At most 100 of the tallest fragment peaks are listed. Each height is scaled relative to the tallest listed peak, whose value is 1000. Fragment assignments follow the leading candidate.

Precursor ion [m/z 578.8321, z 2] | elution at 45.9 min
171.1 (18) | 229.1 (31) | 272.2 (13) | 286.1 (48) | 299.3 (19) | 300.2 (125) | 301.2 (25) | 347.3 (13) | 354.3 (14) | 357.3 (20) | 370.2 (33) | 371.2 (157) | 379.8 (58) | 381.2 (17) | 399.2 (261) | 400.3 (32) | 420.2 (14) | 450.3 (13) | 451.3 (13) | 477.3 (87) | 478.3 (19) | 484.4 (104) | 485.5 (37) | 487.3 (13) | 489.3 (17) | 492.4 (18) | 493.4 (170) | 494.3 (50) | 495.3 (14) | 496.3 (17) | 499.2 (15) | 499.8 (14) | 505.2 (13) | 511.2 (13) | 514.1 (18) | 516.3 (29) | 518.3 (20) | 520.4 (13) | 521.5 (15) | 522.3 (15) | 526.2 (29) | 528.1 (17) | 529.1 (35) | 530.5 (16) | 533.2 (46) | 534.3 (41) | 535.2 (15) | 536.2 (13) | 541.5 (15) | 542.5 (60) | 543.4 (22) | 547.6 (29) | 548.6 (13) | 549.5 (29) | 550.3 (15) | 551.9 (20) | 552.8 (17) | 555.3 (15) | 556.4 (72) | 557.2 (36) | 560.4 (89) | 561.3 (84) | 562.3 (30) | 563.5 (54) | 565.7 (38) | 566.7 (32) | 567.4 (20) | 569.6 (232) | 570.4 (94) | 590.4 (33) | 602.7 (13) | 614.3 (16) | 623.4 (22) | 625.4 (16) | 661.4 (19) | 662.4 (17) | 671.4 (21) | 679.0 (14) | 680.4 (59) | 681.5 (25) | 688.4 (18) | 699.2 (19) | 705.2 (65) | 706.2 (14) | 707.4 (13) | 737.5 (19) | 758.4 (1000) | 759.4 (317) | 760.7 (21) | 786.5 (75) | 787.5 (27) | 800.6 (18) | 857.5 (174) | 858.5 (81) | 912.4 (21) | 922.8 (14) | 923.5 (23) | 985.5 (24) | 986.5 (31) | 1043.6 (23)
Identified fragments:
477.3  y5
590.4  y6 +I
758.4  y8 +PA
379.8  y8++
857.5  y9 +V
986.5  y10 +E
1043.6  y11 +G
300.2  b3 +LGE
399.2  b4 +V
567.4  b6 +PA
680.4  b7 +I
923.5  b10 +GSV
371.2  a4
400.3  b4 isotope
681.5  b7 isotope
759.4  y8 isotope
858.5  y9 isotope
Best candidate: LGEVPAIGSVSK (99%)
PTMs: none | Formula: C51H89N13O17 | Theoretical neutral mass: 1155.6499 Da | Explained intensity: 49% | Cleavages seen: 7 of 11 | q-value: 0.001 | Precursor neutral mass: 1155.650 Da | Order taken from the database: P5-A6, G8-V10, S11-K12

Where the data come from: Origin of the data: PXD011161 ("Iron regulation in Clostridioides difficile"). Organism: Clostridioides difficile 050-P50-2011. The study examines how Clostridioides difficile adapts to iron limitation and what role the ferric uptake regulator Fur plays, using transcriptomics, proteomics and metabolomics. Wild type and a fur mutant were grown in minimal medium with low (0.2 µM) or high (15 µM) iron and harvested in exponential phase. Recorded for this sample: material: cells (cytoplasmic proteome); genotype: wild type; treatment: low iron; dose: 0.2 µM iron; time: exponential growth phase; medium: Clostridium difficile minimal medium (CDMM). Digestion of the proteins employed trypsin. How were the spectra acquired? On LTQ Orbitrap Elite, using CID. The fragment scans are low resolution (about ±0.5 m/z).